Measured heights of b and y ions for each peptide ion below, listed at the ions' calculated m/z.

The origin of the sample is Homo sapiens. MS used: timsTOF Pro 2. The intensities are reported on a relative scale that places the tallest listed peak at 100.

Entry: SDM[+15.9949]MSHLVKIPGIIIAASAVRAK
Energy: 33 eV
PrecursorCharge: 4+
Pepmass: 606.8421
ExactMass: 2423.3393
peak_mz: [351.716, 374.251, 473.319, 523.244, 544.357, 568.174, 579.786, 585.372, 631.389, 633.898, 656.823, 702.426, 705.233, 713.365, 769.907, 773.463, 804.022, 818.317, 826.449, 886.547, 897.486, 917.386, 999.631, 1045.480, 1112.715, 1158.565, 1169.736, 1266.789]
intensity: [69, 56, 100, 4, 33, 50, 61, 63, 42, 58, 67, 95, 57, 50, 45, 27, 45, 33, 52, 64, 37, 42, 28, 25, 45, 26, 38, 22]
assignment: ["y7^2", "y3", "y4", "b9^2", "y5", "b5", "b10^2", "y12^2", "y6", "y13^2", "b12^2", "y7", "b6", "b13^2", "b14^2", "y8", "y16^2", "b7", "b15^2", "y9", "b17^2", "b8", "y10", "b9", "y11", "b10", "y12", "y13"]

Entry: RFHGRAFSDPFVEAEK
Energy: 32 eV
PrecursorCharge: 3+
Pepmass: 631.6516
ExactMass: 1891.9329
peak_mz: [347.193, 441.236, 467.729, 476.235, 537.765, 575.304, 586.291, 659.826, 709.360, 722.372, 773.881, 795.389, 809.400, 819.425, 872.464, 873.921, 1021.484, 1074.523]
intensity: [30, 20, 3, 23, 88, 19, 25, 35, 34, 27, 100, 37, 44, 33, 40, 27, 29, 19]
assignment: ["y3", "b3", "y8^2", "y4", "b9^2", "y5", "b10^2", "b11^2", "b12^2", "y6", "b13^2", "y14^2", "b14^2", "y7", "b7", "b15^2", "y9", "b9"]

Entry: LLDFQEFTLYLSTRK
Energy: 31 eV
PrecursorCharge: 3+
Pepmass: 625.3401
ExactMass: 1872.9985
peak_mz: [227.175, 303.214, 342.202, 404.262, 491.290, 491.294, 564.824, 604.378, 693.375, 746.372, 766.909, 767.441, 824.422, 880.525, 880.965, 893.440, 981.573, 994.488, 1128.641, 1257.684, 1385.742]
intensity: [68, 29, 100, 54, 44, 48, 57, 80, 59, 69, 95, 64, 79, 51, 45, 55, 76, 100, 27, 36, 31]
assignment: ["b2", "y2", "b3", "y3", "y8^2", "y4", "y9^2", "y5", "y11^2", "b6", "y12^2", "y6", "y13^2", "y7", "y14^2", "b7", "y8", "b8", "y9", "y10", "y11"]